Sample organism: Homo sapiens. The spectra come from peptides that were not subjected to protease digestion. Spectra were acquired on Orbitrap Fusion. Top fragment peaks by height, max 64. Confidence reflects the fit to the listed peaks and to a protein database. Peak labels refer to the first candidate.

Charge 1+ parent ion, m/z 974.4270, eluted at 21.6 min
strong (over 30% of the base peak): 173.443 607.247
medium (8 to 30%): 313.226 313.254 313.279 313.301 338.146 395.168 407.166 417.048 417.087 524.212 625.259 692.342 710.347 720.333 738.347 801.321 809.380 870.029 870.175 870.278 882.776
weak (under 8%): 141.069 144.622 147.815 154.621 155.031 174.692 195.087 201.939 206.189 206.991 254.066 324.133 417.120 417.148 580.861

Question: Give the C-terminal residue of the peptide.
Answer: That is methionine (M).

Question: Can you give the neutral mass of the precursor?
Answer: Take the m/z, subtract 1.00728, multiply what remains by 1, and you get 973.420 Da.

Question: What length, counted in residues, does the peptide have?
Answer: It contains 9 residues.

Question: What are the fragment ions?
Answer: b3 (338.146); b4 (395.168); b5 (524.212); b6 (625.259); b7 (738.347); b8 (809.380); b6-H2O (607.247); b7-H2O (720.333); a7 (710.347); internal EHG (324.133)

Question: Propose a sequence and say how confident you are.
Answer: AEHGETLAM[Oxidation]
Match probability: 99%

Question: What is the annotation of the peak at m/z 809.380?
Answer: At m/z 809.380: b8, corresponding to the first 8 residues (AEHGETLA), charge 1+.

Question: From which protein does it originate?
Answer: N-alpha-acetyltransferase 15, NatA auxiliary subunit (NAA15, Q9BXJ9), residues 43 to 51 (not unique: other genes encoding it, 1).

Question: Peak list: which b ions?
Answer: b3, b4, b5, b6, b7 and b8.

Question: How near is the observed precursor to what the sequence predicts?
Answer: That is an error of +2.3 ppm, since the calculated m/z is 974.4248.